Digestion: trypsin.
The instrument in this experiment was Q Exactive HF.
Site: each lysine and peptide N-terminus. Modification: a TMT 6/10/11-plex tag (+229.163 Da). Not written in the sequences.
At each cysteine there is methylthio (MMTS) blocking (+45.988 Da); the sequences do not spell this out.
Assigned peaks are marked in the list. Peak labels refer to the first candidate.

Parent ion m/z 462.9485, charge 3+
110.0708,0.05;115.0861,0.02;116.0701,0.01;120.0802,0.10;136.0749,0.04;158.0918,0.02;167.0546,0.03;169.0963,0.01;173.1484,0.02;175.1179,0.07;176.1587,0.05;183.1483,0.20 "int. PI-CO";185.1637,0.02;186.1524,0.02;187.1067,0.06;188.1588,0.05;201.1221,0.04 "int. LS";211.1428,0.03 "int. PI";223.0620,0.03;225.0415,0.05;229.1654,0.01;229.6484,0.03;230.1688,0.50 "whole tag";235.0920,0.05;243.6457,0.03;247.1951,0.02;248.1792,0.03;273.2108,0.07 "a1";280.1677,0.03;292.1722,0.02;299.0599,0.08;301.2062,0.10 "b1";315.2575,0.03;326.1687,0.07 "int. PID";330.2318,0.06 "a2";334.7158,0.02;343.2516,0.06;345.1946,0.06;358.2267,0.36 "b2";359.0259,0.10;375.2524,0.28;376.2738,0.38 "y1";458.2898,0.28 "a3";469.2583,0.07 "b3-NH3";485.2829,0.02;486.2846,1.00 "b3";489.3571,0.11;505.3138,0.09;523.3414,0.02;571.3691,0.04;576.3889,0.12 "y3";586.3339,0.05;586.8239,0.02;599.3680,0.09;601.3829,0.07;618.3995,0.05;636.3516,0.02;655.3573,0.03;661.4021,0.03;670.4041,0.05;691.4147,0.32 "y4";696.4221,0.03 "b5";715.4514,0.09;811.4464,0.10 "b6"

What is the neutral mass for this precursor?
Taking the proton mass 1.00728 off the m/z and then multiplying by 3 gives 1385.824 Da.

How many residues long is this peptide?
Residues: 9.

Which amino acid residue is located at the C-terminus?
Residue: lysine (K).

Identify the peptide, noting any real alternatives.
AGQPIDLSK
How sure: probable, 95%
Not ruled out: n/a

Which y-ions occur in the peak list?
y1, y3 and y4.

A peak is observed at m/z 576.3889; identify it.
You are looking at y3 at m/z 576.3889, which corresponds to the last 3 residues (LSK), charge 1+.

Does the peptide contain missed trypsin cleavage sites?
No.

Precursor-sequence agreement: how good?
We calculate m/z 462.9501, so the error is -3.4 ppm.